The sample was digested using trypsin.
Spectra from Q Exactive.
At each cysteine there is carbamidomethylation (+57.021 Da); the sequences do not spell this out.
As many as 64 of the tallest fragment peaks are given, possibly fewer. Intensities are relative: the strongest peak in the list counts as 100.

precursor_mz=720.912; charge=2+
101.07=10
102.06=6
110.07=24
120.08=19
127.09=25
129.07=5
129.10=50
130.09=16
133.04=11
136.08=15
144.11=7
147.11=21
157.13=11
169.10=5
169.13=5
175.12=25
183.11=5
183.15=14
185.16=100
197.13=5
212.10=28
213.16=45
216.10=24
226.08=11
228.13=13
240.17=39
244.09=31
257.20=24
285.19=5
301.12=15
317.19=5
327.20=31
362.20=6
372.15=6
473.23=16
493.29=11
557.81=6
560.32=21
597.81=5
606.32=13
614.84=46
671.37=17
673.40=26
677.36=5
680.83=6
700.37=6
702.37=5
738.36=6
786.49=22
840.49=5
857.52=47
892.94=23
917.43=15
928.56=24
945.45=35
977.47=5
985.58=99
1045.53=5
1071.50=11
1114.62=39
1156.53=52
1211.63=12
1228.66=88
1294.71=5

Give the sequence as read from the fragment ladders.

The precursor, m/z 720.912 with charge state 2+, has neutral mass 1439.809 Da.

y series, C-terminal residue first, counted from water plus a proton (19.018):
y1 147.11: +128.09 = K
y ion 560.32: +413.21 = a gap (residues unknown)
y ion 673.40: +113.08 = L/I
y ion 786.49: +113.09 = L/I
y ion 857.52: +71.03 = A
y ion 928.56: +71.04 = A
y ion 985.58: +57.02 = G
y ion 1114.62: +129.04 = E
y ion 1228.66: +114.04 = N
From the last y ion to the intact peptide (MH+): 212.16 = tentatively L/I + V, order unknown

b series, N-terminal residue first, counted from a proton (1.007):
b2 213.16: +212.15 = tentatively L/I + V, order unknown
b3 327.20: +114.04 = N
b ion 1294.71: +967.51 = a gap (residues unknown)
Subtracting water and the last b ion from MH+: 128.10 = K

Result: <212.15>NEGAALL<413.21>K, incomplete where a mass is shown. L = Leu or Ile.

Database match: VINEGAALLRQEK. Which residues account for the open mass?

- VI: calculated 212.152, observed 212.15
- RQE: calculated 413.202, observed 413.21
Calculated mass 1439.810 Da; observed 1439.809 Da.

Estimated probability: 0.99
Fragment assignments:
mz,ion
147.11,y1 +K
560.32,y4 +RQE
673.40,y5 +L
786.49,y6 +L
857.52,y7 +A
928.56,y8 +A
985.58,y9 +G
493.29,y9^2+
1114.62,y10 +E
557.81,y10^2+
1228.66,y11 +N
614.84,y11^2+
671.37,y12^2+ +I
213.16,b2 +VI
327.20,b3 +N
1294.71,b12
129.10,y1-H2O
130.09,y1-NH3
840.49,y7-NH3
1211.63,y11-NH3
606.32,y11-NH3^2+
185.16,a2
129.07,internal GA
216.10,internal NE-CO
226.08,internal NE-H2O
228.13,internal IN
244.09,internal NE
301.12,internal NEG
372.15,internal NEGA
101.07,immonium Q
102.06,immonium E